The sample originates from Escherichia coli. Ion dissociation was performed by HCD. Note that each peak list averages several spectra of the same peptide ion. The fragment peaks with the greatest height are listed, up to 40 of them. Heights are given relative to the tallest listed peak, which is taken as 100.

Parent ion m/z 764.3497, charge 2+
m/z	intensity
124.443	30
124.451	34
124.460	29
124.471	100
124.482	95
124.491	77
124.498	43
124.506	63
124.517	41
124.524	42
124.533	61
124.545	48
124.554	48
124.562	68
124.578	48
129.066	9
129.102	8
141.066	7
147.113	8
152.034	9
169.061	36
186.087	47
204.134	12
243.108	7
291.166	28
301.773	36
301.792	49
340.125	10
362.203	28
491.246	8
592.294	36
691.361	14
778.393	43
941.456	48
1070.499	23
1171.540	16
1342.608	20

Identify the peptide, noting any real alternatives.
GQGNTEYSVTEASGK
ID confidence: 0.99
Lower-ranked matches: nothing close

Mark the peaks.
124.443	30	n/a
124.451	34	n/a
124.460	29	n/a
124.471	100	n/a
124.482	95	n/a
124.491	77	n/a
124.498	43	n/a
124.506	63	n/a
124.517	41	n/a
124.524	42	n/a
124.533	61	n/a
124.545	48	n/a
124.554	48	n/a
124.562	68	n/a
124.578	48	n/a
129.066	9	n/a
129.102	8	y1-H2O
141.066	7	n/a
147.113	8	y1
152.034	9	n/a
169.061	36	b2-NH3
186.087	47	b2
204.134	12	y2
243.108	7	b3
291.166	28	y3
301.773	36	n/a
301.792	49	n/a
340.125	10	b4-NH3
362.203	28	y4
491.246	8	y5
592.294	36	y6
691.361	14	y7
778.393	43	y8
941.456	48	y9
1070.499	23	y10
1171.540	16	y11
1342.608	20	y13

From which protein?
Uncharacterized protein YkfB (ykfB, P77162), residues 33 to 47.

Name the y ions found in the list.
y1, y2, y3, y4, y5, y6, y7, y8, y9, y10, y11 and y13.

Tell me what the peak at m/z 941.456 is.
The peak at m/z 941.456 is the ion y9, which here means the last 9 residues (YSVTEASGK), charge 1+.